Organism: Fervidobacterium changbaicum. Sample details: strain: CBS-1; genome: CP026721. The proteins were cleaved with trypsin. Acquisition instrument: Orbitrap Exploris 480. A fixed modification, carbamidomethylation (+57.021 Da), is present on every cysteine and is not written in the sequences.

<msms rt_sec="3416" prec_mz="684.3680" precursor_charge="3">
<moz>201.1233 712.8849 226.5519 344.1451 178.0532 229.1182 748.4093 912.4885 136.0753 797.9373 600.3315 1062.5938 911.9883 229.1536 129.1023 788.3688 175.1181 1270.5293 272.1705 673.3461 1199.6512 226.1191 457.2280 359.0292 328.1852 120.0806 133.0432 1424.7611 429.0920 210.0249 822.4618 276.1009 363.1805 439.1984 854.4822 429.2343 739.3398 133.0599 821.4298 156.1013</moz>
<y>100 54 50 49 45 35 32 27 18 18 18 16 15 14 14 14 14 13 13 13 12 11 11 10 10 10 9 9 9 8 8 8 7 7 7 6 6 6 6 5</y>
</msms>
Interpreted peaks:
1062.59,y10
1199.65,y11
600.33,y11++
1424.76,y13
712.88,y13++
748.41,y14++
797.94,y15++
854.48,y16++
911.99,y17++
229.12,b2
344.15,b3
457.23,b4
129.10,y1-H2O
229.15,y2-NH3
201.12,a2
429.23,a4
226.12,internal-PQ
328.19,internal-DIV
120.08,imm F
912.49,y17++ iso1
Rank 1: DIDIVAPQHGAIFKGENVK, 90%
Chemical formula: C92H147N25O28
Error: -1.3 ppm
Backbone bonds with an ion: 7 of 18
From protein: MBL fold metallo-hydrolase (CBS1_00610, A0ABX5QPN6)
Protein positions: 219-237
Species: Fervidobacterium changbaicum
Stretches of unproven order: D1-I2, P7-Q8, G10-K19